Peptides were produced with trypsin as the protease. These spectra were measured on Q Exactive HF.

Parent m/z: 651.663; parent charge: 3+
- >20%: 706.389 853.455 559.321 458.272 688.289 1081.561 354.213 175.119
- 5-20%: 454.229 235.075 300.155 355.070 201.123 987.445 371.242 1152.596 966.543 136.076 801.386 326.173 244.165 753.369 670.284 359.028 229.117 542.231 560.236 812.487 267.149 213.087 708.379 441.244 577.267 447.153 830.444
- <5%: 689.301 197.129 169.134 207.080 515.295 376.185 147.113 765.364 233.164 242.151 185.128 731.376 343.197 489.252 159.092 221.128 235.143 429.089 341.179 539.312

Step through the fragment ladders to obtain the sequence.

The precursor at m/z 651.663 with charge 3+ has a neutral mass of 1951.967 Da.

y ladder (C-terminus first), start = water + proton (19.018):
y1 175.119: +156.101 = R
y3 371.242: +196.123 = a gap that may be P + V (this step gives no order)
y4 458.272: +87.030 = S
y5 559.321: +101.049 = T
y6 706.389: +147.068 = F
y7 853.455: +147.066 = F
y8 966.543: +113.088 = L/I
y9 1081.561: +115.018 = D
y10 1152.596: +71.035 = A
Difference between MH+ and the last y ion: 800.38 = an unresolved gap

b ladder (N-terminus first), start = proton (1.007):
b2 235.075: +234.068 = a gap that may be M(+15.99) + S (this step gives no order)
b4 447.153: +212.078 = a gap that may be D + P (this step gives no order)
b5 560.236: +113.083 = L/I
b6 688.289: +128.053 = Q
b7 801.386: +113.097 = L/I
b9 987.445: +186.059 = a gap that may be A + D, or E + G (this step gives no order)

From these steps alone: <gap 234.068><gap 212.078>LQLADLFFTS<gap 196.123>R. Any L could be I.

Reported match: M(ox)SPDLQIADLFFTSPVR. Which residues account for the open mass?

The gap of 234.068 is M(ox)S, calculated 234.067.
The gap of 212.078 is PD, calculated 212.080.
The gap of 196.123 is PV, calculated 196.121.
Whole peptide: calculated 1951.971 Da, measured 1951.967.

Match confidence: confident
Interpreted peaks: y1 +R 175.119; y3 +PV 371.242; y4 +S 458.272; y5 +T 559.321; y6 +F 706.389; y7 +F 853.455; y8 +L 966.543; y9 +D 1081.561; y10 +A 1152.596; b2 +M(ox)S 235.075; b4 +PD 447.153; b5 +L 560.236; b6 +Q 688.289; b7 +I 801.386; b9 +AD 987.445; y3-NH3 354.213; y4-NH3 441.244; y4-NH3²⁺ 221.128; b5-H2O 542.231; b6-H2O 670.284; a2 207.080; int PV-CO 169.134; int IA 185.128; int PV 197.129; int DL-CO 201.123; int PD 213.087; int DL 229.117; int LQ 242.151; int IAD 300.155; int PDL 326.173; int DLF 376.185; int PDLQ 454.229